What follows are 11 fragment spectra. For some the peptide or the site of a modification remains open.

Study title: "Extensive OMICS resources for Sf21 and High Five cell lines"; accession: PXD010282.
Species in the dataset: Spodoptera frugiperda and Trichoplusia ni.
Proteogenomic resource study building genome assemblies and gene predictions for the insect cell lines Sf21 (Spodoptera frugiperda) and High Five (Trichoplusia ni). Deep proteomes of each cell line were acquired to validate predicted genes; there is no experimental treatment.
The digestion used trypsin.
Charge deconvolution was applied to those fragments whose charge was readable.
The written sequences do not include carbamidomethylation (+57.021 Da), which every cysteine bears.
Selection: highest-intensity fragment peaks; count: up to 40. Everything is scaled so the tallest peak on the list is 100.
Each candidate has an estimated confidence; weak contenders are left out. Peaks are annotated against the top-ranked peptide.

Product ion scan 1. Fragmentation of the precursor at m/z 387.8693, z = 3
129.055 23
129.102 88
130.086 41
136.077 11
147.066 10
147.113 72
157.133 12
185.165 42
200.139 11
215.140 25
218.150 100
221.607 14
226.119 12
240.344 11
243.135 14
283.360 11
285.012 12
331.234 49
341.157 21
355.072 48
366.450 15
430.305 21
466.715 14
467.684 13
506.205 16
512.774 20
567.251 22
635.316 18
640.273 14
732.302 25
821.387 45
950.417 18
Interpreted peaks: 218.150 is y2, 129.102 is y1-H2O, 147.113 is y1, 331.234 is y3, 130.086 is y1-NH3, 732.302 is b6, 430.305 is y4, 506.205 is b4, 200.139 is y2-H2O
Peptide: M[+15.9949]SRDPEVIAK
How sure: almost certain, 99%
Could also be: nothing close
Mods: oxidation on M1
Molecular formula: C48H84N14O17S
Monoisotopic mass: 1160.5860 Da
From protein: La protein homolog (LOC113506909, A0A7E5WXI8)
Species: Trichoplusia ni

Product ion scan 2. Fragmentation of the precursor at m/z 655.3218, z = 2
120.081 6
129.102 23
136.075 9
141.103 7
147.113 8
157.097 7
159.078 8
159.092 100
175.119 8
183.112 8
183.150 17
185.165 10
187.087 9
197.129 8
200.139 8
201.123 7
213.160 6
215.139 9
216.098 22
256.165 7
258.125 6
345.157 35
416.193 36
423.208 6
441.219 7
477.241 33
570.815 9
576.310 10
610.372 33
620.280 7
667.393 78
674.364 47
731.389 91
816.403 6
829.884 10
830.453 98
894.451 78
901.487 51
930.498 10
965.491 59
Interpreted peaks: 159.092 is imm(W), 830.453 is y8-CH4SO, 731.389 is y7, 894.451 is y8, 667.393 is y7-CH4SO, 965.491 is y9, 901.487 is y9-CH4SO, 674.364 is y6, 416.193 is b4, 345.157 is b3, 610.372 is y6-CH4SO, 136.075 is imm(Y), 175.119 is y1, 159.078 is b2, 256.165 is int(AAL), 258.125 is int(WA)
Peptide: TGWAYGPAALM[+15.9949]R
How sure: almost certain, 99%
Could also be: nothing close
Mods: oxidation on M11
Molecular formula: C59H88N16O16S
Monoisotopic mass: 1308.6285 Da
From protein: Kynurenine--oxoglutarate transaminase 3 isoform X1 (LOC113494548, A0A7E5VKD2)
Species: Trichoplusia ni

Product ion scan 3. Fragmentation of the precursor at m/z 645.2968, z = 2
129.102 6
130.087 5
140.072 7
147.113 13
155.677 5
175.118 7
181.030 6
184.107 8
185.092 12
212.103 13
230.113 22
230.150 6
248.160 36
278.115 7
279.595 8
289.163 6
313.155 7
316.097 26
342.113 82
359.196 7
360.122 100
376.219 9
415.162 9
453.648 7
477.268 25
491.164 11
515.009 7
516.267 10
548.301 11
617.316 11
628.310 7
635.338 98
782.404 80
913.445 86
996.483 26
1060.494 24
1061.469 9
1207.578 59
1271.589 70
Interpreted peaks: 360.122 is b3-NH3, 635.338 is y6, 913.445 is y8, 782.404 is y7, 248.160 is y2, 996.483 is y9-CH4SO, 477.268 is y4, 230.113 is b2, 147.113 is y1, 212.103 is b2-H2O, 548.301 is y5, 491.164 is b4-NH3, 376.219 is y3, 359.196 is y3-NH3, 230.150 is y2-H2O, 129.102 is y1-H2O, 130.087 is y1-NH3
Peptide: QTM[+15.9949]MFSATQTK
How sure: almost certain, 99%
Could also be: nothing close
Mods: oxidation on M3
Molecular formula: C53H88N14O19S2
Monoisotopic mass: 1288.5792 Da
From protein: ATP-dependent RNA helicase (LOC113496753, A0A7E5VUR3)
Species: Trichoplusia ni

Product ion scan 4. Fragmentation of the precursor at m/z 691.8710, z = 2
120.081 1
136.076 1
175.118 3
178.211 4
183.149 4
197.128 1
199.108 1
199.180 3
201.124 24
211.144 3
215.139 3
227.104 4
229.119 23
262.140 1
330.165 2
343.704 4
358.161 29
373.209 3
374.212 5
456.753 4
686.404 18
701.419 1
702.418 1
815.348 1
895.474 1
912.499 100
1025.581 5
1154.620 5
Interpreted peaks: 912.499 is y8, 358.161 is b3, 201.124 is a2, 229.119 is b2, 686.404 is y6, 1025.581 is y9, 1154.620 is y10, 227.104 is int(PE), 183.149 is int(IP-CO), 456.753 is y8 2+, 343.704 is y6 2+, 211.144 is int(IP), 175.118 is y1, 330.165 is a3, 199.108 is int(PE-CO), 895.474 is y8-NH3
Peptide: DIEIPEPIGMLR
How sure: highly likely, 90%
Could also be: nothing close
Mods: none
Molecular formula: C61H103N15O19S
Monoisotopic mass: 1381.7275 Da
From protein: Protein anon-37Cs-like isoform X1 (LOC113508941, A0A7E5X3Y2)
Species: Trichoplusia ni

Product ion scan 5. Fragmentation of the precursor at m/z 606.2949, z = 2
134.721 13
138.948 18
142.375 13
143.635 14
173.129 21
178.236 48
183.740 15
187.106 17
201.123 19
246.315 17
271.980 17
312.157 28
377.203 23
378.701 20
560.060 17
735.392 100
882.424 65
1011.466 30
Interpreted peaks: 735.392 is y7, 882.424 is y8, 1011.466 is y9, 312.157 is b3-H2O, 377.203 is y3, 173.129 is a2, 201.123 is b2
Peptide: VTEM[+15.9949]ASTVTEK
How sure: highly likely, 90%
Could also be: nothing close
Mods: oxidation on M4
Molecular formula: C49H86N12O21S
Monoisotopic mass: 1210.5751 Da

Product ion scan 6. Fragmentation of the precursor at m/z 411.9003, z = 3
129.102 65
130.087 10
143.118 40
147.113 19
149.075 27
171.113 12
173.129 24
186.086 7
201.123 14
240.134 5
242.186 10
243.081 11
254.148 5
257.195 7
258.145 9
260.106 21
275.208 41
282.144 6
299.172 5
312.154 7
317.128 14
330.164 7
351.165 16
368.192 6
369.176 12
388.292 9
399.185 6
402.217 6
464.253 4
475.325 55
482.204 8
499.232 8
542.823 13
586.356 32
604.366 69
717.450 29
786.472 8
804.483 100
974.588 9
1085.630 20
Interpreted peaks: 804.483 is y7, 604.366 is y5, 129.102 is y1-H2O, 475.325 is y4, 275.208 is y2, 143.118 is int(GL-CO), 586.356 is y5-H2O, 717.450 is y6, 173.129 is int(LS-CO), 260.106 is b2, 1085.630 is y10-NH3, 147.113 is y1, 317.128 is b3, 201.123 is int(LS), 542.823 is y10-H2O 2+, 171.113 is int(GL), 243.081 is b2-NH3, 242.186 is int(LK), 130.087 is y1-NH3, 974.588 is y9, 388.292 is y3, 258.145 is int(GLS), 786.472 is y7-H2O, 499.232 is b5-H2O, 186.086 is int(QG), 312.154 is int(SIE-H2O), 257.195 is y2-H2O, 330.164 is int(SIE), 299.172 is int(QGL), 240.134 is int(GLS-H2O)
Peptide: MQGLSIESLKK
How sure: about even, 50%
Could also be: MQGLSLESLKK (about even, 50%)

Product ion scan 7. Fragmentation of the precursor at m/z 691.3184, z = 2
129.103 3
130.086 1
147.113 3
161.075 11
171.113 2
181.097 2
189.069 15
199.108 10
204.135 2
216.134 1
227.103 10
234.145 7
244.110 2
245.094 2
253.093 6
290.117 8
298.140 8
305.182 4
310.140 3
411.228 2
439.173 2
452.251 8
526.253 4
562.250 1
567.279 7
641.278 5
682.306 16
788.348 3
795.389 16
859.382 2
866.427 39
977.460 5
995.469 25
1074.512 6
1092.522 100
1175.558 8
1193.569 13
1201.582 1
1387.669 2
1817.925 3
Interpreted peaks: 1092.522 is y10, 866.427 is y8, 995.469 is y9, 795.389 is y7, 682.306 is y6, 189.069 is b2, 1193.569 is y11, 161.075 is a2, 227.103 is int(PE), 199.108 is int(TP), 1175.558 is y11-H2O, 298.140 is int(PEA), 452.251 is y4, 290.117 is b3, 567.279 is y5, 234.145 is y2, 1074.512 is y10-H2O, 641.278 is int(PEALDD), 977.460 is y9-H2O, 305.182 is y3, 526.253 is int(PEALD), 147.113 is y1, 129.103 is y1-H2O, 171.113 is int(TP-CO), 181.097 is int(TP-H2O), 216.134 is y2-H2O, 130.086 is y1-NH3
Peptide: GMTPEALDDFASK
How sure: almost certain, 99%
Could also be: nothing close
Mods: none
Molecular formula: C59H92N14O22S
Monoisotopic mass: 1380.6231 Da
From protein: Insulin-degrading enzyme (LOC113505516, A0A7E5WU41)
Species: Trichoplusia ni

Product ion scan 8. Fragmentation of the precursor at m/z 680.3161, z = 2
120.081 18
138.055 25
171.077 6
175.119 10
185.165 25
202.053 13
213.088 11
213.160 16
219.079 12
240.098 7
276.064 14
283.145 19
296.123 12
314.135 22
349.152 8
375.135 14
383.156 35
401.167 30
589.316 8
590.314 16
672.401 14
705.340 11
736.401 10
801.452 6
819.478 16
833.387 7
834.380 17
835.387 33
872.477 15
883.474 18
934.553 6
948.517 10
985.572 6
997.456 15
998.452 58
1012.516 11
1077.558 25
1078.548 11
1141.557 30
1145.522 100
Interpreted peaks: 1141.557 is y9, 1077.558 is y9-CH4SO, 120.081 is imm(F), 883.474 is y7, 819.478 is y7-CH4SO, 672.401 is y6-CH4SO, 219.079 is b2, 1012.516 is y8, 948.517 is y8-CH4SO, 736.401 is y6, 175.119 is y1
Peptide: AM[+15.9949]EEFSIM[+15.9949]TLR
How sure: highly likely, 90%
Could also be: nothing close
Mods: oxidation on M2 and oxidation on M8
Molecular formula: C57H94N14O20S2
Monoisotopic mass: 1358.6210 Da
From protein: NFX1-type zinc finger-containing protein 1-like (LOC113498514, A0A7E5W1E6)
Species: Trichoplusia ni

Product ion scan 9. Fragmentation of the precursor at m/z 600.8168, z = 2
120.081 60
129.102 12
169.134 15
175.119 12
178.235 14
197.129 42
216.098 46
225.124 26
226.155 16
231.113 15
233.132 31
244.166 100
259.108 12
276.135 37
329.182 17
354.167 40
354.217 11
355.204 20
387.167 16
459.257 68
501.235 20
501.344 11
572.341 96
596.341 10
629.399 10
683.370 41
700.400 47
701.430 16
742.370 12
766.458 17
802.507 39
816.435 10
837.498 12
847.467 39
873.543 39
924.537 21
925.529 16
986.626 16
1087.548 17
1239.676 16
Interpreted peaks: 244.166 is y2, 572.341 is y5, 459.257 is y4, 120.081 is imm(F), 700.400 is y6, 216.098 is int(SQ), 197.129 is a2, 683.370 is y6-NH3, 354.167 is b3, 847.467 is y7, 276.135 is int(FQ), 225.124 is b2, 501.235 is b4, 329.182 is int(QLS), 226.155 is y2-H2O, 129.102 is y1-H2O, 354.217 is y3-H2O
Peptide: [-17.0265]-QIEFQLSQPK
How sure: almost certain, 99%
Could also be: nothing close
Mods: cyclisation to pyroglutamate on the N-terminus
Molecular formula: C55H85N13O17
Monoisotopic mass: 1199.6186 Da

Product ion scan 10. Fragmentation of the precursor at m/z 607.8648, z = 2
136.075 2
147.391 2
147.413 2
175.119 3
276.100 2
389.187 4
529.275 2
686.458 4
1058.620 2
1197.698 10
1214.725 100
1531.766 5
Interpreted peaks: 1214.725 is precursor, 686.458 is y6, 175.119 is y1, 529.275 is b4, 1058.620 is y9
Peptide: RKEDTAILLR
How sure: highly likely, 90%
Could also be: nothing close
Mods: none
Molecular formula: C52H95N17O16
Monoisotopic mass: 1213.7143 Da
From protein: SUMO-activating enzyme subunit 1 (LOC113503216, A0A7E5WKQ0)
Species: Trichoplusia ni

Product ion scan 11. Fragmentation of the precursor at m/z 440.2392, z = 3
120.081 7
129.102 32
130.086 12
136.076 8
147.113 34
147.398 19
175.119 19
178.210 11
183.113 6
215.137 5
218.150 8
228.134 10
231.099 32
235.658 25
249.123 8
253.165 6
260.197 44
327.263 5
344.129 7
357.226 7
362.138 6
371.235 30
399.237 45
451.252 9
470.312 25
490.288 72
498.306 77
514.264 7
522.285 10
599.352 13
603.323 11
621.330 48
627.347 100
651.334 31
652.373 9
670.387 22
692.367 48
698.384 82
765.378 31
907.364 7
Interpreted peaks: 627.347 is b5, 698.384 is b6, 498.306 is b4, 490.288 is y4, 692.367 is y6, 621.330 is y5, 399.237 is b3, 260.197 is y2, 147.113 is y1, 129.102 is y1-H2O, 231.099 is int(TE), 470.312 is a4, 670.387 is a6, 599.352 is a5, 130.086 is y1-NH3, 514.264 is int(REVE), 344.129 is int(MTE-H2O), 253.165 is b2-NH3, 362.138 is int(MTE)
Peptide: IREVEAMTELK
How sure: almost certain, 99%
Could also be: nothing close
Mods: none
Molecular formula: C56H99N15O19S
Monoisotopic mass: 1317.6962 Da
From protein: Ecotropic viral integration site 5 ortholog isoform X1 (LOC113495583, A0A7E5VPF0)
Species: Trichoplusia ni